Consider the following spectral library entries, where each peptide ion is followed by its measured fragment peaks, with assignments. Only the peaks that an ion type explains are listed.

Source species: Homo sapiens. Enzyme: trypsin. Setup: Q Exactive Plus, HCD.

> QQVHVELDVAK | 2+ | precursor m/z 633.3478
101.071 15 a1
102.055 12 Imm-E
110.072 44 Imm-H
129.103 100 y1-H2O
130.087 44 y1-NH3
143.118 10 int. VA-CO
147.113 72 y1
171.112 5 int. VA
200.139 11 y2-H2O
201.123 5 y2-NH3
218.150 59 y2
237.134 14 int. VH
239.115 31 b2-H2O
240.098 29 b2-NH3
257.124 24 b2
317.219 30 y3
338.183 20 b3-H2O
356.192 10 b3
455.754 30 y8²⁺
466.235 32 b8-H2O²⁺
475.241 16 b8²⁺
476.226 30 b4-NH3
515.768 5 b9-H2O²⁺
545.328 11 y5
574.313 9 b5-H2O
575.293 17 b5-NH3
624.345 60 parent-H2O²⁺
624.837 83 parent-NH3²⁺
674.370 26 y6
704.336 24 b6-NH3
773.440 31 y7
910.503 32 y8
931.464 24 b8-H2O
932.451 42 b8-NH3
949.467 12 b8
1009.565 21 y9
1031.511 13 b9-NH3
1048.533 5 b9
1102.548 6 b10-NH3
Reliability: 99%